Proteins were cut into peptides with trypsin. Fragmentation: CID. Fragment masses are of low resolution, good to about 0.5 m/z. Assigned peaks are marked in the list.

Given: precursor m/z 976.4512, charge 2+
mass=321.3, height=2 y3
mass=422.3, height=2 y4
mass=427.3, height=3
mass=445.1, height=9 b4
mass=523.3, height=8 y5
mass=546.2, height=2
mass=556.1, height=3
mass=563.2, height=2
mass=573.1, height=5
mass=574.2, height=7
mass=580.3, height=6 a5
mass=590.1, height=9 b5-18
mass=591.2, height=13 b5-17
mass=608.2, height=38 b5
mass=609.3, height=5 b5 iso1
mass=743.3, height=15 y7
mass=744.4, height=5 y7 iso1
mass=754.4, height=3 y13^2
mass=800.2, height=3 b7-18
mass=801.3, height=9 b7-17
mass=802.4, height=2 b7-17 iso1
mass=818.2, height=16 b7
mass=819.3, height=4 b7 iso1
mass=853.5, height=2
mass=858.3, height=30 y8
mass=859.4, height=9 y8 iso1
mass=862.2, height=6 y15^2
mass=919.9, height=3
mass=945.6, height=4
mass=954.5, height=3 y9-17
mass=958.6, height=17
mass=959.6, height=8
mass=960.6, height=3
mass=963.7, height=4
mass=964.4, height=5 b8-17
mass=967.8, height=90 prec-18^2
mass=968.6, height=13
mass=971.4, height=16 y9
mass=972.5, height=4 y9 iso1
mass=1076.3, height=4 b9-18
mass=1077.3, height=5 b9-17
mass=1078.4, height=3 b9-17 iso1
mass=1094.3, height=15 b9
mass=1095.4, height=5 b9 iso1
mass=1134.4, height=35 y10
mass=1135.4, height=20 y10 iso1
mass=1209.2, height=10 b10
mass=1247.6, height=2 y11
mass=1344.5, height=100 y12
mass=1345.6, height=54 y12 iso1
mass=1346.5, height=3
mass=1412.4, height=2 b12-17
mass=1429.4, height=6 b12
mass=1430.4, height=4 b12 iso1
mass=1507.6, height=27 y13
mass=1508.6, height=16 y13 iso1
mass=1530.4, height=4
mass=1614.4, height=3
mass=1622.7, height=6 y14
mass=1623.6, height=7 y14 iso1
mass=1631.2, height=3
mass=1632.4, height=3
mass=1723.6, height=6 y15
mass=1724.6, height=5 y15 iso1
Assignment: NNTDYPIYIDGYTTSSK
How sure: 99%
Could also be: none
Chemical formula: C86H126N20O32 | Precursor error: +1.6 ppm | Intensity explained: 88% | Protein match: Vancomycin resistance protein YoaR, contains peptidoglycan-binding and VanW domains (SAMN02745229_00798, A0A1M5UZT2) | Protein positions: 339-355 | Organism: Butyrivibrio fibrisolvens | Order not shown by the fragments: G11-Y12, S15-K17